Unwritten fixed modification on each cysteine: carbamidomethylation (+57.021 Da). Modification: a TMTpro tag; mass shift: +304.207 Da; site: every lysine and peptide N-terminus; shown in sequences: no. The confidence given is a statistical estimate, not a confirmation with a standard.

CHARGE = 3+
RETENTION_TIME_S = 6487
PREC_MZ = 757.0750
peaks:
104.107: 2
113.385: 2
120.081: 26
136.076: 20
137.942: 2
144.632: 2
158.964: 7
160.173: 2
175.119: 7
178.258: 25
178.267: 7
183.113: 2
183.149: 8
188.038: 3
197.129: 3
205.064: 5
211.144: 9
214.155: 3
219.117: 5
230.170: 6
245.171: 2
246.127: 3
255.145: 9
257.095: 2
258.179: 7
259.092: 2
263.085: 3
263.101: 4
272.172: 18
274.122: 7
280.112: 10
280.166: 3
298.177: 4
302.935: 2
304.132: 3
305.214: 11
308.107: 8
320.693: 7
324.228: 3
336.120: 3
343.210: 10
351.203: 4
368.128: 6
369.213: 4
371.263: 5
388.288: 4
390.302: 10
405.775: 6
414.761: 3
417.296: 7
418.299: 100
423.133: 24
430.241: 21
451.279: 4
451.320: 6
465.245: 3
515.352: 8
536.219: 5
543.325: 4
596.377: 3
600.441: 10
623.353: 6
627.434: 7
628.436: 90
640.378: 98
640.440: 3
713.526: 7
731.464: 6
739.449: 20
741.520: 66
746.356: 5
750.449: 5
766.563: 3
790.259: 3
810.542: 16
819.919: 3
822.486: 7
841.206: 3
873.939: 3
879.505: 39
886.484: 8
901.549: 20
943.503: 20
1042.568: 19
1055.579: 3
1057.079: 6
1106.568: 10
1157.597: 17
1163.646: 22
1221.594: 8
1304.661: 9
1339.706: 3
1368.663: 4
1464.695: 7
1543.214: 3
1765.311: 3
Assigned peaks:
175.12	y_1 +R
272.17	y_2 +P
343.21	y_3 +A
430.24	y_4 +S
543.33	y_5 +I
640.38	y_6 +P
320.69	y_6 2+
739.45	y_7 +V
886.48	y_8 +M[Oxidation]
943.50	y_9 +G
1106.57	y_10 +Y
1221.59	y_11 +D
1368.66	y_12 +F
418.30	b_1 +L
515.35	b_2 +P
628.44	b_3 +I
741.52	b_4 +I
901.55	b_5 +C
1163.65	b_7 +FD
255.15	y_2-NH3
623.35	y_6-NH3
822.49	y_8-CH4SO
879.51	y_9-CH4SO
1042.57	y_10-CH4SO
1157.60	y_11-CH4SO
1304.66	y_12-CH4SO
1464.70	y_13-CH4SO
390.30	a_1
600.44	a_3
713.53	a_4
183.15	internal-PI-CO
197.13	internal-VP
205.06	internal-GM[Oxidation]
211.14	internal-PI
246.13	internal-IC-CO
263.10	internal-FD
274.12	internal-IC
280.11	internal-CF-CO
280.17	internal-PIS-H2O
298.18	internal-PIS
304.13	internal-GM[Oxidation]V
308.11	internal-CF
324.23	internal-PII
336.12	internal-DYG
368.13	internal-YGM[Oxidation]
369.21	internal-PISA
423.13	internal-CFD
536.22	internal-ICFD
746.36	internal-PIICFD
120.08	Imm-F
136.08	Imm-Y
305.21	cleaved tag
Likeliest peptide: LPIICFDYGM[Oxidation]VPISAPR
How sure: secure, 99%
Modified residues: oxidation on M10
Monoisotopic mass: 2268.1971 Da
Bonds covered: 16 of 16
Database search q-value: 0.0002
Protein: Murinoglobulin-1 (Mug1, P28665)
Protein positions: 676-692
Species: Mus musculus
Neutral mass: 2268.203 Da

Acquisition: Sample species: Mus musculus. Experimental condition: material: heart. The sample was digested using trypsin. The peptide ions were fragmented by HCD; the mass spectrometer was Orbitrap Fusion Lumos.